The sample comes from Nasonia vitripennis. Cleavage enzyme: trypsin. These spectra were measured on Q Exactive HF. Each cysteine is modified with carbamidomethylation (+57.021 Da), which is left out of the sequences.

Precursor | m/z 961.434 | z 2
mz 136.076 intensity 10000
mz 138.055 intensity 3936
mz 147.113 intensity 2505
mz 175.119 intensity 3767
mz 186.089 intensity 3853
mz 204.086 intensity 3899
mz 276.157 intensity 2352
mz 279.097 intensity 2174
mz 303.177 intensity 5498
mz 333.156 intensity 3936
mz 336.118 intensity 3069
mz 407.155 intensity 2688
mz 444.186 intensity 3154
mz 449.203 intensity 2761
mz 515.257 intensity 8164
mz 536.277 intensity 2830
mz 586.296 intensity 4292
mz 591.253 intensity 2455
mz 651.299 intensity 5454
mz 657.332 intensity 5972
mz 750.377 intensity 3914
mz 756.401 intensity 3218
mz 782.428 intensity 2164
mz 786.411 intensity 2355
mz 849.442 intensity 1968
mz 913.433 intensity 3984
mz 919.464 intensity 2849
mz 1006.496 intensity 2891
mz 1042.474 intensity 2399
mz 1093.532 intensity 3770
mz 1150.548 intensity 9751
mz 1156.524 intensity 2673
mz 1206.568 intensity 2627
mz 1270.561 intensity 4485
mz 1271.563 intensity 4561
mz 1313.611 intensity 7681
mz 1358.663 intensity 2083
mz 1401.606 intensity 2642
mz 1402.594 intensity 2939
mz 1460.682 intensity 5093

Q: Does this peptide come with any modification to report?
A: The answer is no.

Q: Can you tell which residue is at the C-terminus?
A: Arginine, i.e. R.

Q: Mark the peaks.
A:
  175.119 y1 +R
  303.177 y3 +GA
  515.257 y5 +PD
  586.296 y6 +A
  657.332 y7 +A
  756.401 y8 +V
  919.464 y9 +Y
  1006.496 y10 +S
  1093.532 y11 +S
  1150.548 y12 +G
  1313.611 y13 +Y
  1460.682 y14 +F
  444.186 b4-H2O
  591.253 b5-H2O
  186.089 internal-GQ
  333.156 internal-FGQ
  136.076 imm(Y)

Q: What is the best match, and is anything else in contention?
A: EFGQFYGSSYVAAPDGAR, probable

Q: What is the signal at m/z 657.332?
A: The peak at m/z 657.332 belongs to y7, i.e. the last 7 residues (AAPDGAR), charge 1+.

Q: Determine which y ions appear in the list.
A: y1, y3, y5, y6, y7, y8, y9, y10, y11, y12, y13 and y14.

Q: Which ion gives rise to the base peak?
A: Peak at m/z 136.076, assigned imm(Y): the immonium ion of tyrosine.